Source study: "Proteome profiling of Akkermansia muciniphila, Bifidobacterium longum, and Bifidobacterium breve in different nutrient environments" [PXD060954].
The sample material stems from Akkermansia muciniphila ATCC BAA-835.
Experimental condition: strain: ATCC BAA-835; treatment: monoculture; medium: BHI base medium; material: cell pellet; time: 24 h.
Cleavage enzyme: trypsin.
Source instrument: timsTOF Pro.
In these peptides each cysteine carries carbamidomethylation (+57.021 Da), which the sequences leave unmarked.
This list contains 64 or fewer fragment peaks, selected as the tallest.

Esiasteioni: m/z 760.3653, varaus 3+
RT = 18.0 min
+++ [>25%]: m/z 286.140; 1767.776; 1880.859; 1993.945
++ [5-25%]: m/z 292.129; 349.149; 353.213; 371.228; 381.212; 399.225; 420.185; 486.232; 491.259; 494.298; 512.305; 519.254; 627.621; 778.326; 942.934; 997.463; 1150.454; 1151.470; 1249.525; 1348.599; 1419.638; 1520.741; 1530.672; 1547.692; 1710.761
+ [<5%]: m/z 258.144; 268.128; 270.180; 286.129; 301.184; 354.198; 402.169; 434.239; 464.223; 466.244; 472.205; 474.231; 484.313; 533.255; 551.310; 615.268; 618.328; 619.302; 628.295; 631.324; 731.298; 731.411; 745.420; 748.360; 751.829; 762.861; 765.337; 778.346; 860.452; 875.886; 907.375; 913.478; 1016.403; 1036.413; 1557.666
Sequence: EGVILGYQAVVNEEYEHDSK (confidence 99%)
Modified residues: none | Elemental formula: C100H151N25O36 | Share of listed intensity explained: 80% | Measured neutral mass: 2278.074 Da | Residues whose order the peaks leave open: E1-V3, H17-K20
Fragment ions: 1767.776 is y15, 1880.859 is y16, 1993.945 is y17, 286.140 is b3, 1547.692 is y13, 399.225 is b4, 1710.761 is y14, 381.212 is b4-H2O, 512.305 is b5, 349.149 is internal-GYQ, 371.228 is a4, 1249.525 is y10, 997.463 is y17^2, 494.298 is b5-H2O, 1419.638 is y12, 292.129 is internal-YQ, 1348.599 is y11, 486.232 is y4, 1530.672 is y13-NH3, 420.185 is internal-GYQA, 1150.454 is y9, 907.375 is y7, 875.886 is y15-NH3^2, 860.452 is b8, 258.144 is a3, 270.180 is internal-GVI, 551.310 is b6-H2O, 615.268 is y5, 1036.413 is y8, 778.346 is y6, 472.205 is internal-VNEE, 268.128 is b3-H2O, 484.313 is a5, 913.478 is b9-H2O, 765.337 is y13-H2O^2